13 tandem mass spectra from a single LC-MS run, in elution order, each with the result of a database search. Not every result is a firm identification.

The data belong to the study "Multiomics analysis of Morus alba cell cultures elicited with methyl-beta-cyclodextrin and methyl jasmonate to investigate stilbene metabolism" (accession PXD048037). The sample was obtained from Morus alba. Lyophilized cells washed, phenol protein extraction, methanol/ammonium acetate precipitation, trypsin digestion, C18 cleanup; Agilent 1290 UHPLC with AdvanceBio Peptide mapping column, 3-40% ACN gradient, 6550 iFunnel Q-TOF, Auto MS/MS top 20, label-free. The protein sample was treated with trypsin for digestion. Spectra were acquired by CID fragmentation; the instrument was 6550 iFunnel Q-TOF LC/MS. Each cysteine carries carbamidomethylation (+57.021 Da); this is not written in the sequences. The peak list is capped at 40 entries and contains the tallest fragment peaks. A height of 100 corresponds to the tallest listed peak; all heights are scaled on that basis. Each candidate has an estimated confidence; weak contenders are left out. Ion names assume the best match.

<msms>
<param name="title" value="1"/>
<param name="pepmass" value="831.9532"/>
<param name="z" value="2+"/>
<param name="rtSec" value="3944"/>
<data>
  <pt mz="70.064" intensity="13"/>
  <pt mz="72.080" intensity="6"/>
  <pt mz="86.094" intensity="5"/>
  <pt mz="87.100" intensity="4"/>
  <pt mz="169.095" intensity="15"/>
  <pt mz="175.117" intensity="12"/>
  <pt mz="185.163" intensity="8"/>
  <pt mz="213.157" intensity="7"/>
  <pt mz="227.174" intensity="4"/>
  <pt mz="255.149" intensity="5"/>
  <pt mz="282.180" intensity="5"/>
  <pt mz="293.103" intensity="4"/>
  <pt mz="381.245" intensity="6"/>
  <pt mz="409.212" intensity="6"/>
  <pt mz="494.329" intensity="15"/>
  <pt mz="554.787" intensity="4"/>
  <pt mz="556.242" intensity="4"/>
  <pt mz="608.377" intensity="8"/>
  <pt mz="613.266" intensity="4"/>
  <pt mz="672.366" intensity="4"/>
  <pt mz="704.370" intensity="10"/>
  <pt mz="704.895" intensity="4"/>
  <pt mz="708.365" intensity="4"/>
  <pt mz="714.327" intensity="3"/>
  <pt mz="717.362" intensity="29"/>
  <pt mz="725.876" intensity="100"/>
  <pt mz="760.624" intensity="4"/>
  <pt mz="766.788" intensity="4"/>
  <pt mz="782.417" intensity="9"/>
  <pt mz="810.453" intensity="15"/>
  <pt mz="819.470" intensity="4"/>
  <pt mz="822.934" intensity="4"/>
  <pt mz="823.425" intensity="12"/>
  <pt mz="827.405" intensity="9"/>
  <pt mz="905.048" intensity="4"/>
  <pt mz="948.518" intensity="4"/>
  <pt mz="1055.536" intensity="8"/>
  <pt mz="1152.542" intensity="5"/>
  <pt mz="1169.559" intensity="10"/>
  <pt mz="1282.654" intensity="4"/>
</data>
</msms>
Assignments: 175.117 -> y1; 409.212 -> y3; 556.242 -> y4; 613.266 -> y5; 714.327 -> y6; 827.405 -> y7; 1055.536 -> y9; 1169.559 -> y10; 1282.654 -> y11; 725.876 -> y13²⁺; 782.417 -> y14²⁺; 213.157 -> b2; 381.245 -> b4; 494.329 -> b5; 608.377 -> b6; 1152.542 -> y10-NH3; 717.362 -> y13-NH3²⁺; 819.470 -> b8-NH3; 185.163 -> a2; 822.934 -> parent-H2O²⁺; 823.425 -> parent-NH3²⁺; 169.095 -> int(PA); 282.180 -> int(LPA); 70.064 -> imm(P); 72.080 -> imm(V); 86.094 -> imm(L/I)
Top hit: VLPALNGK[Carbamyl]LTGM[Oxidation]SFR - 85%

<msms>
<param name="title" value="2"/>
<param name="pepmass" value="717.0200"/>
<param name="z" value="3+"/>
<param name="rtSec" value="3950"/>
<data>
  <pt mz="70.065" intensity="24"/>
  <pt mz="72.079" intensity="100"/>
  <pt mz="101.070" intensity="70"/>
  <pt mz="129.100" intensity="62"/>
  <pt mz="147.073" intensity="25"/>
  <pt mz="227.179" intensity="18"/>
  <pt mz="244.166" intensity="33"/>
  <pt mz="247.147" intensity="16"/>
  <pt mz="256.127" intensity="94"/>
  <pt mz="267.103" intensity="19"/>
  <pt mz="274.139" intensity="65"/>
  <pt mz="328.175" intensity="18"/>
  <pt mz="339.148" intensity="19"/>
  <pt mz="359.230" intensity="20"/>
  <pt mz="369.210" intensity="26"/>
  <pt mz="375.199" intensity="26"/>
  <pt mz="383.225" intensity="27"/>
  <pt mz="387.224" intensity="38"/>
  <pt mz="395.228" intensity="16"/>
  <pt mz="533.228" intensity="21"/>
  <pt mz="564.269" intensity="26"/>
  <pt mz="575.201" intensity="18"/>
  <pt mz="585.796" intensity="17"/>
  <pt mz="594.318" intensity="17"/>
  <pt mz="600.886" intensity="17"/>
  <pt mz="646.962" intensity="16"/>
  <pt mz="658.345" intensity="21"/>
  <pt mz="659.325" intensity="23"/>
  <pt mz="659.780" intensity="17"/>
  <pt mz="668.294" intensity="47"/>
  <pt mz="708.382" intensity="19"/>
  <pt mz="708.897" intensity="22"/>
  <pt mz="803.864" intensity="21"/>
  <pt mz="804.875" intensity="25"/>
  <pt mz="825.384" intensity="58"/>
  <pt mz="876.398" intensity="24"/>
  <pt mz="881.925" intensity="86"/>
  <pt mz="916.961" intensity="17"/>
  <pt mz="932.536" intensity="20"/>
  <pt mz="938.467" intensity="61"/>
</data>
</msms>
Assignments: 825.384 -> y13²⁺; 881.925 -> y14²⁺; 938.467 -> y15²⁺; 274.139 -> b3; 387.224 -> b4; 256.127 -> b3-H2O; 369.210 -> b4-H2O; 359.230 -> a4; 70.065 -> imm(P); 72.079 -> imm(V)
Top hit: SSVLLDVKPWDDETDMKK[Carbamyl] - 20%; alternatively SSVLLDVKPWDDETDMK[Carbamyl]K - 15%
The peaks do not settle the modification site.

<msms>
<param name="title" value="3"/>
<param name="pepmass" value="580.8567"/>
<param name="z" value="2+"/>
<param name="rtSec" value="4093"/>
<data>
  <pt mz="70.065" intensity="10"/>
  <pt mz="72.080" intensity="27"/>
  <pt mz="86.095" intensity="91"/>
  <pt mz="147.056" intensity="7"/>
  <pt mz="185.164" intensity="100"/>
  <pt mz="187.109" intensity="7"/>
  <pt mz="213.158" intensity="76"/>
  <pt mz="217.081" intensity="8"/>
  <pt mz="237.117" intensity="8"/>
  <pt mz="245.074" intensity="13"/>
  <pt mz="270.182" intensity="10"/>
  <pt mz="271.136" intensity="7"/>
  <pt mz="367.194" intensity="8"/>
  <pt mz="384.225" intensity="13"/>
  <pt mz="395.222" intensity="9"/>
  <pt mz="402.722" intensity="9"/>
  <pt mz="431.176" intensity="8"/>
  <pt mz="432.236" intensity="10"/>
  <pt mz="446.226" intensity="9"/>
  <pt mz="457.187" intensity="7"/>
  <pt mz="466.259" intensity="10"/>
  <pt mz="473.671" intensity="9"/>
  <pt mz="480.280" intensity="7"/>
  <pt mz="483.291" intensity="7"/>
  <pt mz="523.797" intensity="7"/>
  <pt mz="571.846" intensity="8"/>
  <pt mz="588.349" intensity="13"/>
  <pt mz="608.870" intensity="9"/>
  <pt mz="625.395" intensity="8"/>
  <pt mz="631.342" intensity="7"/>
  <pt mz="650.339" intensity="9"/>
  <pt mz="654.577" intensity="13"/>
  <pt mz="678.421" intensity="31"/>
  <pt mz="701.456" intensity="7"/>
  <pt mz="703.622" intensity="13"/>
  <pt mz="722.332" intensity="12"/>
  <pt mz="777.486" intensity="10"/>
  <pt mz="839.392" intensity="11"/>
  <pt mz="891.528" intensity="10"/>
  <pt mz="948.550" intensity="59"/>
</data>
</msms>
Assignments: 395.222 -> y3; 678.421 -> y6; 777.486 -> y7; 891.528 -> y8; 948.550 -> y9; 213.158 -> b2; 270.182 -> b3; 384.225 -> b4; 483.291 -> b5; 367.194 -> b4-NH3; 466.259 -> b5-NH3; 185.164 -> a2; 571.846 -> parent-H2O²⁺; 72.080 -> imm(V); 86.095 -> imm(L/I)
Top hit: LVGNVGLIFTK - 99%

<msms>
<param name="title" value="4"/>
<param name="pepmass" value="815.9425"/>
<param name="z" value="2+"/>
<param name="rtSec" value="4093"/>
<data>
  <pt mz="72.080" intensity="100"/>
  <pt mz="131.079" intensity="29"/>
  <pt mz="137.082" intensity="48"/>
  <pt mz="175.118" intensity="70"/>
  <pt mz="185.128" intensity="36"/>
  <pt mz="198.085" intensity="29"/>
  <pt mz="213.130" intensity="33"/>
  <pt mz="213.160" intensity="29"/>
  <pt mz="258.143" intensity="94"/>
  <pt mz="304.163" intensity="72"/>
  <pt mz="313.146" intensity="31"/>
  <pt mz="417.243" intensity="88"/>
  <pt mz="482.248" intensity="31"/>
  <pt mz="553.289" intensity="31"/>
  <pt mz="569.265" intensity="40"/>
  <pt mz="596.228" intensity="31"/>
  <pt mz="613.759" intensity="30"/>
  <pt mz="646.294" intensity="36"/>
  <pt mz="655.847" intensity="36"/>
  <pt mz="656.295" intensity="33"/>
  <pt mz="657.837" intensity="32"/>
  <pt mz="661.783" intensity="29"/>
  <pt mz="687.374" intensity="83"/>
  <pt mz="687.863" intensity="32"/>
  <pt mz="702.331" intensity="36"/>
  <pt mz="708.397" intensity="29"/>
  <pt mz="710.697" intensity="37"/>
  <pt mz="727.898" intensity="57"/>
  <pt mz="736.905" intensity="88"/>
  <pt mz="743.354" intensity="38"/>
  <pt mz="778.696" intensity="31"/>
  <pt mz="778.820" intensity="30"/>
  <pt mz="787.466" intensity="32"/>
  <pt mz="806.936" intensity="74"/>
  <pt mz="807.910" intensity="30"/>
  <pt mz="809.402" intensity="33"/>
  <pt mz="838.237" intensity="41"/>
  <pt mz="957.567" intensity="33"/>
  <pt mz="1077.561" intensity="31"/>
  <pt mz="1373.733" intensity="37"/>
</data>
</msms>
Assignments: 175.118 -> y1; 304.163 -> y2; 417.243 -> y3; 787.466 -> y7; 957.567 -> y9; 1373.733 -> y15; 687.374 -> y15²⁺; 736.905 -> y16²⁺; 258.143 -> b3; 727.898 -> y16-H2O²⁺; 569.265 -> b8-H2O; 656.295 -> b9-H2O; 131.079 -> a2; 806.936 -> parent-H2O²⁺; 72.080 -> imm(V)
Top hit: SAVGGGTGSGLGSLLLER - 90%

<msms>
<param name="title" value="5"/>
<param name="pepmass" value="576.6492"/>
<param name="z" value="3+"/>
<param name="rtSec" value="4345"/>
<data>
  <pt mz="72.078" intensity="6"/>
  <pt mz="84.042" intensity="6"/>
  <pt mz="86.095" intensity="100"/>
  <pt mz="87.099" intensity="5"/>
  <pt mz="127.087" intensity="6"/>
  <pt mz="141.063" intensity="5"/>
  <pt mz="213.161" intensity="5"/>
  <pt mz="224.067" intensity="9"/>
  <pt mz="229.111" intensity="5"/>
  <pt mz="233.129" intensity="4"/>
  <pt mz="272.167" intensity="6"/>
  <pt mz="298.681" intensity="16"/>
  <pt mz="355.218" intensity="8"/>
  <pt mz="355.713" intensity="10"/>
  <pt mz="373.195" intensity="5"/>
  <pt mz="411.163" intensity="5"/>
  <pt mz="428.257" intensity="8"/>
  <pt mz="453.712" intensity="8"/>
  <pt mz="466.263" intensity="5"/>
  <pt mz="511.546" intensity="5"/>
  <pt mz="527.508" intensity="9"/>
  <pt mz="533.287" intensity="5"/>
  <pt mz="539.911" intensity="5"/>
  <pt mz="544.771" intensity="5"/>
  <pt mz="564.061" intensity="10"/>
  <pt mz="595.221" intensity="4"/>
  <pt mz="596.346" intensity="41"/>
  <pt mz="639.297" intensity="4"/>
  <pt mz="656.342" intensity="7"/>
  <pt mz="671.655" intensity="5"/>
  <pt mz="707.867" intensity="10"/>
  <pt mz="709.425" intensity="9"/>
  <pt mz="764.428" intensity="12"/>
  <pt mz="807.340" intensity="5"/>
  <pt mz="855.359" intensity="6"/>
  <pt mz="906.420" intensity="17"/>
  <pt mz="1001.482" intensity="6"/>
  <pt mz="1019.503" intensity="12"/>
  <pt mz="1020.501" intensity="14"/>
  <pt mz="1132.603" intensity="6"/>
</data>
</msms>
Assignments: 272.167 -> y2; 428.257 -> y4; 596.346 -> y6; 298.681 -> y6²⁺; 709.425 -> y7; 355.218 -> y7²⁺; 707.867 -> y14²⁺; 764.428 -> y15²⁺; 807.340 -> b8; 906.420 -> b9; 1019.503 -> b10; 1132.603 -> b11; 1001.482 -> b10-H2O; 72.078 -> imm(V); 86.095 -> imm(L/I); 87.099 -> imm(L/I)+i; 1020.501 -> b10+i
Top hit: EALEGADVVIIPAGVPR + a sodium ion in place of a proton (+21.982 Da) (site open) - 40%

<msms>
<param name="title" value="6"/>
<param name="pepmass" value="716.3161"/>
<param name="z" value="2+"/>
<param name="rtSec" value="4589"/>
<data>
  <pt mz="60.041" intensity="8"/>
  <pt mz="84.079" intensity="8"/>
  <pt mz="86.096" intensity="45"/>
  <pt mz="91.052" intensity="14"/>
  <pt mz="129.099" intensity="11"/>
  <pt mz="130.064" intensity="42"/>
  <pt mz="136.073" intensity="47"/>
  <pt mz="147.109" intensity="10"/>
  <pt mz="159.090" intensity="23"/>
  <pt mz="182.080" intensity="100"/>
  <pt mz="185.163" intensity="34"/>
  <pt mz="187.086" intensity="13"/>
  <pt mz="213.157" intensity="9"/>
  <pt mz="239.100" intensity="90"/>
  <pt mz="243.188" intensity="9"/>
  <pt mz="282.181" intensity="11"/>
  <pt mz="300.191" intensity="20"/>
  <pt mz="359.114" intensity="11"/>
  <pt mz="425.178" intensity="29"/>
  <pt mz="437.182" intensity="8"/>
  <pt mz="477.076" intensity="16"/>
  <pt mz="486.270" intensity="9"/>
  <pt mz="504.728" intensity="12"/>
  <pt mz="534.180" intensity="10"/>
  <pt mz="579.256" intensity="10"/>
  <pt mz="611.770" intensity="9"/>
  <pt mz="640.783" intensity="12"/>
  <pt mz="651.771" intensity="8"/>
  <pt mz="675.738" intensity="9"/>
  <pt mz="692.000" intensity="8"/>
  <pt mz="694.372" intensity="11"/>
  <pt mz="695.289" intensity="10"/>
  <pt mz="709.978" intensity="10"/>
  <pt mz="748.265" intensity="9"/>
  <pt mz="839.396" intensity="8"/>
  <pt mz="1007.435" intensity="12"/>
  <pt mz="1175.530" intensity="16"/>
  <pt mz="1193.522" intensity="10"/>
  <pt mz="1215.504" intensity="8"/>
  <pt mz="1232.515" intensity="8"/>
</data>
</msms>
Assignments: 182.080 -> y1; 239.100 -> y2; 425.178 -> y3; 213.157 -> b2; 300.191 -> b3; 486.270 -> b4; 1007.435 -> b8; 1193.522 -> b9; 282.181 -> b3-H2O; 1175.530 -> b9-H2O; 1232.515 -> b10-H2O; 185.163 -> a2; 359.114 -> int(DNE); 437.182 -> int(SWY); 86.096 -> imm(L/I); 136.073 -> imm(Y); 159.090 -> imm(W)
Top hit: LVSWYDNEWGY - 99%

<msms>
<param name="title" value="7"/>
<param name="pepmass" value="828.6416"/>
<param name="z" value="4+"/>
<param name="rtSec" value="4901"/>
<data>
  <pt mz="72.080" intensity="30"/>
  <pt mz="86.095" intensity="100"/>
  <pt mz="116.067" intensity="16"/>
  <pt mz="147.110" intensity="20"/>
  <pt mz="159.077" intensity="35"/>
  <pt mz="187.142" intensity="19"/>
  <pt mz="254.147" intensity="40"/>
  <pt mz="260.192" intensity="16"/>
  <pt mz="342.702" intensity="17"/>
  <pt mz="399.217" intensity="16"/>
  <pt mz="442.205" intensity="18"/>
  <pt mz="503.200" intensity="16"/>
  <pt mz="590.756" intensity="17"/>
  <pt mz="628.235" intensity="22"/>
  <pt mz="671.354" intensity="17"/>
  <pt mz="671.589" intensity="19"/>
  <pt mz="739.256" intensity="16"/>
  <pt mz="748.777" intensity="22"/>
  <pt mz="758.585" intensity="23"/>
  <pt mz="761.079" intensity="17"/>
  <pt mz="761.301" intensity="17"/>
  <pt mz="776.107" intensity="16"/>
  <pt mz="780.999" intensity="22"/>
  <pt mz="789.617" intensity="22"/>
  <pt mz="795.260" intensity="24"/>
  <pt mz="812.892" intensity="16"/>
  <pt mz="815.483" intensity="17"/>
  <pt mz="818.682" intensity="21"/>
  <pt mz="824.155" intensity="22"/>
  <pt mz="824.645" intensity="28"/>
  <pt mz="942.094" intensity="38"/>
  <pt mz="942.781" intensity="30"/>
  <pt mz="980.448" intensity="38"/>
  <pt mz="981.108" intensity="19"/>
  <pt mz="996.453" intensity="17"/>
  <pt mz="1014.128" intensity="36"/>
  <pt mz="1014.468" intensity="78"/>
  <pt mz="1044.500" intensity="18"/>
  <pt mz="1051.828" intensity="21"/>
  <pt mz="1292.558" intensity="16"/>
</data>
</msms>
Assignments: 147.110 -> y1; 260.192 -> y2; 815.483 -> y8; 980.448 -> y26³⁺; 1014.128 -> y27³⁺; 1051.828 -> y28³⁺; 159.077 -> b2; 342.702 -> y7-H2O²⁺; 254.147 -> b3-H2O; 72.080 -> imm(V); 86.095 -> imm(L/I); 1014.468 -> y27³⁺+i
Top hit: GTLTDGTVFDSSYDRNDPIQFELGTGQVIK plus a calcium ion in place of two protons (+37.947 Da), site not determined - 40%

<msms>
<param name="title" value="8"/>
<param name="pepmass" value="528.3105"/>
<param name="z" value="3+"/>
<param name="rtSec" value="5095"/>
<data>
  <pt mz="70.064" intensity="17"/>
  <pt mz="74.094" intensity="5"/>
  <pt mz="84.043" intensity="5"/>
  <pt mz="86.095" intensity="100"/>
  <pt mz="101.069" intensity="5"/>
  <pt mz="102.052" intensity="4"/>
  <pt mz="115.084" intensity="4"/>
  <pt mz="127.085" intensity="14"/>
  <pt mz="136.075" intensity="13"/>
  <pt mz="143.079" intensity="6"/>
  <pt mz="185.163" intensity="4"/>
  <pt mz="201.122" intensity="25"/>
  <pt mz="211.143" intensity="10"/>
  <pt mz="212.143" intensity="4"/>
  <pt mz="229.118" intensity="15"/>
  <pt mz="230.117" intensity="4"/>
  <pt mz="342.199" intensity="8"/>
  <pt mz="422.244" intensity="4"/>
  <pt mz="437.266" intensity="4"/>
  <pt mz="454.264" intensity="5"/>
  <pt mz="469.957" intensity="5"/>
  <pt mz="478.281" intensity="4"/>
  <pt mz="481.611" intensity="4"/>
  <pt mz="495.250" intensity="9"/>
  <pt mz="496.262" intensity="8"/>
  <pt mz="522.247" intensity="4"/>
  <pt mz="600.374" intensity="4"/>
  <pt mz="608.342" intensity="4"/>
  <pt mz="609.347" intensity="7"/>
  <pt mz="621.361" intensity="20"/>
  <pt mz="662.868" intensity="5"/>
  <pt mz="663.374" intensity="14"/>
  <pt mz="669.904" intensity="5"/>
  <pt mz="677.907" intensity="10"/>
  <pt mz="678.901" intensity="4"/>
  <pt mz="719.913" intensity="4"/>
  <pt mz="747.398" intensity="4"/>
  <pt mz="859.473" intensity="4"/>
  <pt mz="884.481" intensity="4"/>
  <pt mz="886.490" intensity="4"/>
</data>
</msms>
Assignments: none made
Top hit: unidentified

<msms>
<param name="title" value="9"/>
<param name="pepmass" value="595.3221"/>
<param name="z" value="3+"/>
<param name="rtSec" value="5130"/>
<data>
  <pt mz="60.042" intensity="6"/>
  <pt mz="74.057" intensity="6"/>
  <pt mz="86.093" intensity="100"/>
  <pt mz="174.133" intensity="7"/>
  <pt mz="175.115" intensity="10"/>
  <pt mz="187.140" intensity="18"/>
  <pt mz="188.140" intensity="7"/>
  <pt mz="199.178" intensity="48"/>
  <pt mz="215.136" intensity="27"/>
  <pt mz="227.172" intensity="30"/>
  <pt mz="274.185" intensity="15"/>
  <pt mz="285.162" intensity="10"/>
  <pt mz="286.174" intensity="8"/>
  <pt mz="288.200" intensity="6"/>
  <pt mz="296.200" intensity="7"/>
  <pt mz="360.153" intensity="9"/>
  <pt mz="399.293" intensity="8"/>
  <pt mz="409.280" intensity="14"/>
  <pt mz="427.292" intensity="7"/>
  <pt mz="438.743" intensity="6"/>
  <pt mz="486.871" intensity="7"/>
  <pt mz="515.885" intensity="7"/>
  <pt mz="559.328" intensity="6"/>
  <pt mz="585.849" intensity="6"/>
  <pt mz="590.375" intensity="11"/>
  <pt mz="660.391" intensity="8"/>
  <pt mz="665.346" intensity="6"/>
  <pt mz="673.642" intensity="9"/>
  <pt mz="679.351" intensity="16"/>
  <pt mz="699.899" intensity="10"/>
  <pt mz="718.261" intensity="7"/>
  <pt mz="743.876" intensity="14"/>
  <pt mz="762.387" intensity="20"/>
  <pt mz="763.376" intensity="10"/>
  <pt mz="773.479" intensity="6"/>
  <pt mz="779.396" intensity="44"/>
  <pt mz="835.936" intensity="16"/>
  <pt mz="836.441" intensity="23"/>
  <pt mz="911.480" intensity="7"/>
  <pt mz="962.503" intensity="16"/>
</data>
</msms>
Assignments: none made
Top hit: not identified

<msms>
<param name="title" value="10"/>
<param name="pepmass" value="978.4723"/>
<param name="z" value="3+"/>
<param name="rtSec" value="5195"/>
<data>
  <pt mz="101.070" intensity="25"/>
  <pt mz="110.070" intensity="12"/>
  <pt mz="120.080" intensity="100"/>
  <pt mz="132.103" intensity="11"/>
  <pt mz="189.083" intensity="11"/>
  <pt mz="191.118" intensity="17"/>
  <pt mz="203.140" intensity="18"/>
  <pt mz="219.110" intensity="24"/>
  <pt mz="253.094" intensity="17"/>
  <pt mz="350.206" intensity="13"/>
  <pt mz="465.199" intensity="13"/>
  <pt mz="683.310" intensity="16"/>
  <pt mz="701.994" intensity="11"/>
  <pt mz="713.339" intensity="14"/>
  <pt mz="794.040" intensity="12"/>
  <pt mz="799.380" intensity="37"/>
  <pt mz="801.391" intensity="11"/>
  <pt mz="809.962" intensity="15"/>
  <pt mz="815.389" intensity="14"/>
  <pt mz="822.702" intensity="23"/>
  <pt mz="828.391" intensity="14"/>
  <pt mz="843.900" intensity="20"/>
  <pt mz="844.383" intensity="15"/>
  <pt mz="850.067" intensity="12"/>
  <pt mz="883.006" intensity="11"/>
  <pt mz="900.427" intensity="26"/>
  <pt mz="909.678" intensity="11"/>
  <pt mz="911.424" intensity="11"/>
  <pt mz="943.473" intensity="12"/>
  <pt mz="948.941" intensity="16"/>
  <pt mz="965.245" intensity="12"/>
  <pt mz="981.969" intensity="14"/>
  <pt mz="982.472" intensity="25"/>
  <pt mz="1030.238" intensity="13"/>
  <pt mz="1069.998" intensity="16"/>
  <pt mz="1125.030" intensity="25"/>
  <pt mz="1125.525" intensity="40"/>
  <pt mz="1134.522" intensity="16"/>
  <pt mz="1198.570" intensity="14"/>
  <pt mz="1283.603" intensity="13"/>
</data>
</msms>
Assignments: 132.103 -> y1; 203.140 -> y2; 350.206 -> y3; 253.094 -> b2; 815.389 -> b15²⁺; 843.900 -> b16²⁺; 900.427 -> b17²⁺; 981.969 -> b18²⁺; 1125.030 -> b21²⁺; 1198.570 -> b22²⁺; 1283.603 -> b24-H2O²⁺; 101.070 -> imm(Q); 110.070 -> imm(H); 120.080 -> imm(F); 982.472 -> b18²⁺+i; 1125.525 -> b21²⁺+i
Top hit: DHASVQINVGHLDENGIYTGQFSTFAL - 90%

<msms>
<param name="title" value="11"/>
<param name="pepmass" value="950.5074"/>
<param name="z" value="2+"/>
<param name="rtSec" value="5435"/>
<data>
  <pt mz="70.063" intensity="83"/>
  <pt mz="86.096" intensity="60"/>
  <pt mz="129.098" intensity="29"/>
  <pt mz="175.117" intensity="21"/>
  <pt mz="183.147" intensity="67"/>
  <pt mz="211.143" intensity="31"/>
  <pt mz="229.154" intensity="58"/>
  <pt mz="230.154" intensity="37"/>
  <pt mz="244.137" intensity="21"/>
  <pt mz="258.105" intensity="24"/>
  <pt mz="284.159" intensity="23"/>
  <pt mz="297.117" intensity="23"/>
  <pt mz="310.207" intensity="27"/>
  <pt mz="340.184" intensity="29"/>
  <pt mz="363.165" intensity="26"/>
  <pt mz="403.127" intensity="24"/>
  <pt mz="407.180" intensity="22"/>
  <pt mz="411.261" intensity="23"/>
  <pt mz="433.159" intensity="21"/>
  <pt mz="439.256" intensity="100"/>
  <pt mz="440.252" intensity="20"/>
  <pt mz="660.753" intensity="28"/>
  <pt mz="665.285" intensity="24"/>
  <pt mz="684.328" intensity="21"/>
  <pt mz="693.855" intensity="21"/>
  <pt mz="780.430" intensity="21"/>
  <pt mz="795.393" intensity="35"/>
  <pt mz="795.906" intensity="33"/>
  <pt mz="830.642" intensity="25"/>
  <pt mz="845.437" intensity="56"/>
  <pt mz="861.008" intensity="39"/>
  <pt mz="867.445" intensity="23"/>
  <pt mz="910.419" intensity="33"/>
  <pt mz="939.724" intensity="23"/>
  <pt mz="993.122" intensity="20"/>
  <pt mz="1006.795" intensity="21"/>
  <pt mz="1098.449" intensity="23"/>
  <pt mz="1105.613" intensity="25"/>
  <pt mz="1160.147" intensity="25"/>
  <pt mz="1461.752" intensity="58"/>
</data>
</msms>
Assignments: 795.393 -> y7; 910.419 -> y8; 1461.752 -> y13; 795.906 -> y14²⁺; 845.437 -> y15²⁺; 211.143 -> b2; 310.207 -> b3; 439.256 -> b4; 1105.613 -> b10; 183.147 -> a2; 411.261 -> a4; 340.184 -> int(PEI); 70.063 -> imm(P); 86.096 -> imm(L/I)
Top hit: PIVEPEILVDGPHDIEK - 75%

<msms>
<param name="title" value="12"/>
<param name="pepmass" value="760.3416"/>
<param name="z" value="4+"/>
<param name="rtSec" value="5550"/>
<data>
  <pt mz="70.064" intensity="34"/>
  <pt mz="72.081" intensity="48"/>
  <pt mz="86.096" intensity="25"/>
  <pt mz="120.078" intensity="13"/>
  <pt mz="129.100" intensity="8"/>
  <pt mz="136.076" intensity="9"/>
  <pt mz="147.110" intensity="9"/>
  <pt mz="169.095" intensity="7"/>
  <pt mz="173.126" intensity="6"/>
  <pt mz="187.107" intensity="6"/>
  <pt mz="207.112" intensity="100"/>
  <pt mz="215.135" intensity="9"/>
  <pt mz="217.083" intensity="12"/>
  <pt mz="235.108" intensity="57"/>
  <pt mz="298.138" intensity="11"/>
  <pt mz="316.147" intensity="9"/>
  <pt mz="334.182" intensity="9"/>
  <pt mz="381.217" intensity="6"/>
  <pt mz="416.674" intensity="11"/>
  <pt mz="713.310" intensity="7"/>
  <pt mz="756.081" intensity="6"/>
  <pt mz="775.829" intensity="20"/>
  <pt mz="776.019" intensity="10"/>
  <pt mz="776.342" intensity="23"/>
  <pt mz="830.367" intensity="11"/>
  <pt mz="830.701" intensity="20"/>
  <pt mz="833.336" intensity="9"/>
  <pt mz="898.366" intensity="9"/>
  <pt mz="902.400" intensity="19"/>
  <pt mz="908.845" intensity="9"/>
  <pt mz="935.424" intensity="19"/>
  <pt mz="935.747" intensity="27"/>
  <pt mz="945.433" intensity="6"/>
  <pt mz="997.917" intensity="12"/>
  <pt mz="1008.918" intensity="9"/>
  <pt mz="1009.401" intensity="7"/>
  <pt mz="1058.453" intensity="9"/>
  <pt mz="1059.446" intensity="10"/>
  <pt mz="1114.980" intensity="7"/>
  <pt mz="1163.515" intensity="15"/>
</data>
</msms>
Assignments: 381.217 -> y3; 775.829 -> y12²⁺; 833.336 -> y13²⁺; 908.845 -> y14²⁺; 1008.918 -> y16²⁺; 1058.453 -> y17²⁺; 1114.980 -> y18²⁺; 1163.515 -> y19²⁺; 776.019 -> y19³⁺; 830.367 -> y20³⁺; 902.400 -> y22³⁺; 935.424 -> y23³⁺; 235.108 -> b2; 334.182 -> b3; 713.310 -> b6; 207.112 -> a2; 756.081 -> parent-NH3⁴⁺; 187.107 -> int(VS); 217.083 -> int(SE); 70.064 -> imm(P); 72.081 -> imm(V); 86.096 -> imm(L/I); 120.078 -> imm(F); 136.076 -> imm(Y); 830.701 -> y20³⁺+i
Top hit: SFVSEYPIVSIEDPFDQDDWEHYAK with a sodium ion in place of a proton (+21.982 Da); the site is not settled - 40%

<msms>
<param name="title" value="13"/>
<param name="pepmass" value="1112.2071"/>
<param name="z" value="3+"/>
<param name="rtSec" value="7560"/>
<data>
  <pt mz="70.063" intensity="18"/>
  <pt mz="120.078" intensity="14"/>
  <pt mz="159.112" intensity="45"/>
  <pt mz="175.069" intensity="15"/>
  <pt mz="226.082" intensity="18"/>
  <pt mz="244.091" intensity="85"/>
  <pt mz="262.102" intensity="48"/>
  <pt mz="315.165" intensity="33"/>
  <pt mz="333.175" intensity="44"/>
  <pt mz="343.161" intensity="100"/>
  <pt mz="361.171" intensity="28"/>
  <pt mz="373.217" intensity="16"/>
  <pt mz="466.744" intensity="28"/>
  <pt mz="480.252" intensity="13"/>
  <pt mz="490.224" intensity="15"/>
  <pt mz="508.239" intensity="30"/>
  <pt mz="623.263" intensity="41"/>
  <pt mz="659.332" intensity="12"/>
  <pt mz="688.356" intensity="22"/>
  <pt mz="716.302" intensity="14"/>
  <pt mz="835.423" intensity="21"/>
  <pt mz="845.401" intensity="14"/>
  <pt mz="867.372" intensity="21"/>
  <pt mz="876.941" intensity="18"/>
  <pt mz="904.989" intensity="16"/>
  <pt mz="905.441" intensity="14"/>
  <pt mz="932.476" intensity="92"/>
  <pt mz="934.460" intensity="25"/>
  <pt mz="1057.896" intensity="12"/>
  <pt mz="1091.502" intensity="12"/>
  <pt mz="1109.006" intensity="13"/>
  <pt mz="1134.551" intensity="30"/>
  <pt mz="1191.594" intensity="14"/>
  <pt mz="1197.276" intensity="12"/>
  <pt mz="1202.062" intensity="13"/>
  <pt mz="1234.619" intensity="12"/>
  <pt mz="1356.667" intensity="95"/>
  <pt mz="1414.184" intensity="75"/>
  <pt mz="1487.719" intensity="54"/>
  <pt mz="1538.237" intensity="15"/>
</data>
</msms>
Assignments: 688.356 -> y6; 835.423 -> y7; 932.476 -> y8; 466.744 -> y8²⁺; 876.941 -> y15²⁺; 934.460 -> y16²⁺; 1134.551 -> y19²⁺; 1234.619 -> y21²⁺; 1356.667 -> y23²⁺; 1414.184 -> y24²⁺; 1487.719 -> y25²⁺; 175.069 -> b2; 262.102 -> b3; 361.171 -> b4; 508.239 -> b5; 623.263 -> b6; 867.372 -> b8; 1109.006 -> b19²⁺; 1202.062 -> b21²⁺; 244.091 -> b3-H2O; 343.161 -> b4-H2O; 490.224 -> b5-H2O; 333.175 -> a4; 659.332 -> int(PFSLDV); 70.063 -> imm(P); 120.078 -> imm(F)
Top hit: SSSVFDPFSLDVWDPFKDFSVPFPSELSR - 40%